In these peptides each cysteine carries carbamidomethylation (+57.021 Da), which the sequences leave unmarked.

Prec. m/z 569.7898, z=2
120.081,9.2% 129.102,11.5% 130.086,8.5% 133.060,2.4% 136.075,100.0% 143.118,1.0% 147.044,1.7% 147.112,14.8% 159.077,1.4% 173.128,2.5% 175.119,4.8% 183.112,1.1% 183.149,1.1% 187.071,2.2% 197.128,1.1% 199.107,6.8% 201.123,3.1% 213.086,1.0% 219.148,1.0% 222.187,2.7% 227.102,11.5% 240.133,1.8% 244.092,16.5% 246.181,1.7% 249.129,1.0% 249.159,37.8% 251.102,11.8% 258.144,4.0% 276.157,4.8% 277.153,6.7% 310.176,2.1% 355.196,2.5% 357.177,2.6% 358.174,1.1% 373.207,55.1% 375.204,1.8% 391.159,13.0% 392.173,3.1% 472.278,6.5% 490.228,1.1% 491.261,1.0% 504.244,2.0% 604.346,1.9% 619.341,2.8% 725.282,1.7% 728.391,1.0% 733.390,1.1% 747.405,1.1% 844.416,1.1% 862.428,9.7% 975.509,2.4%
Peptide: YLDQFVPEK (prob. 0.99)
Mods: none | Theoretical neutral mass: 1137.5706 Da | Error: -4.9 ppm | Cleavages seen: 8 of 8 | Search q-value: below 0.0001 | Source protein: Poly(ADP-ribose) glycohydrolase (Parg, O88622) | Position in protein: 825-833 | Organism: Mus musculus | Precursor neutral mass: 1137.565 Da
Peak labels:
120.081,9.2% [F immonium] 129.102,11.5% [y(1)-H2O] 130.086,8.5% [y(1)-NH3] 133.060,2.4% [none] 136.075,100.0% [Y immonium] 143.118,1.0% [none] 147.044,1.7% [none] 147.112,14.8% [y(1)] 159.077,1.4% [none] 173.128,2.5% [none] 175.119,4.8% [none] 183.112,1.1% [none] 183.149,1.1% [none] 187.071,2.2% [none] 197.128,1.1% [int(VP)] 199.107,6.8% [int(PE-CO)] 201.123,3.1% [none] 213.086,1.0% [none] 219.148,1.0% [none] 222.187,2.7% [none] 227.102,11.5% [int(PE)] 240.133,1.8% [none] 244.092,16.5% [int(DQ)] 246.181,1.7% [none] 249.129,1.0% [none] 249.159,37.8% [a(2)] 251.102,11.8% [none] 258.144,4.0% [y(2)-H2O] 276.157,4.8% [y(2)] 277.153,6.7% [b(2)] 310.176,2.1% [y(5)++] 355.196,2.5% [y(3)-H2O] 357.177,2.6% [int(LDQ)] 358.174,1.1% [none] 373.207,55.1% [y(3)] 375.204,1.8% [int(QFV)] 391.159,13.0% [int(DQF)] 392.173,3.1% [none] 472.278,6.5% [y(4)] 490.228,1.1% [int(DQFV)] 491.261,1.0% [none] 504.244,2.0% [int(LDQF)] 604.346,1.9% [none] 619.341,2.8% [y(5)] 725.282,1.7% [none] 728.391,1.0% [none] 733.390,1.1% [none] 747.405,1.1% [y(6)] 844.416,1.1% [y(7)-H2O] 862.428,9.7% [y(7)] 975.509,2.4% [y(8)]

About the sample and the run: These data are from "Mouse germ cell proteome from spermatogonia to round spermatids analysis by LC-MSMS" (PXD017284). Species: Mus musculus. Experimental condition: material: male germ cells; fraction: fraction 1. The sample was digested using trypsin. Acquisition: HCD on Q Exactive HF.